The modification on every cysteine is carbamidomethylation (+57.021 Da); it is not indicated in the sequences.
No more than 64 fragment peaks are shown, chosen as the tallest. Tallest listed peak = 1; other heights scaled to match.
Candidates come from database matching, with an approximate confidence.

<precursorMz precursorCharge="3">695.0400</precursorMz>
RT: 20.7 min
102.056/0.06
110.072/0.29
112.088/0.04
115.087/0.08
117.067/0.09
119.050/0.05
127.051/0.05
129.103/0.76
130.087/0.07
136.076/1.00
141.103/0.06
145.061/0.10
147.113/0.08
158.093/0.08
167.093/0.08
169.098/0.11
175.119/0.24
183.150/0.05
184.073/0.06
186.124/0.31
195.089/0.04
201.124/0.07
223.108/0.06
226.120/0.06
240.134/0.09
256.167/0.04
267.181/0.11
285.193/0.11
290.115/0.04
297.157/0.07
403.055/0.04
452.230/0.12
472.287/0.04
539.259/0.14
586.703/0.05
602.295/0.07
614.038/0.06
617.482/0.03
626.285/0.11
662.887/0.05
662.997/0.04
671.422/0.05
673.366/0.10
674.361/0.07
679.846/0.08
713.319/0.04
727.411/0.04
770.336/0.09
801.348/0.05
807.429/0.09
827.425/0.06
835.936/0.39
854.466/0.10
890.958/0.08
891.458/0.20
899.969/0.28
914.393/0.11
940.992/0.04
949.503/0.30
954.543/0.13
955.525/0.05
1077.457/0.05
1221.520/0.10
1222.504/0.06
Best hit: GKVQGCETLRPGEKAPLSR [high]
Mods: only the fixed ones; Elemental formula: C87H151N29O28S; Theoretical neutral mass: 2082.1004 Da; Organism: Homo sapiens
Fragment assignments: [(102.056, "imm. E"), (112.088, "imm. R-NH3"), (158.093, "y1-NH3"), (169.098, "b2-NH3"), (175.119, "y1"), (186.124, "b2"), (267.181, "b3-H2O"), (285.193, "b3"), (472.287, "y4"), (662.887, "y12++"), (671.422, "y6"), (727.411, "y13++"), (807.429, "y14++"), (827.425, "y15-NH3++"), (835.936, "y15++"), (890.958, "y16-H2O++"), (891.458, "y16-NH3++"), (899.969, "y16++"), (940.992, "y17-NH3++"), (949.503, "y17++"), (954.543, "y9")]

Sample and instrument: Sample: Homo sapiens. Experimental condition: material: peripheral blood mononuclear cells; treatment: untreated control; extract: cytoplasmic proteins; method: LC-MS/MS, Q Exactive. Protease: trypsin. Fragmentation technique: HCD.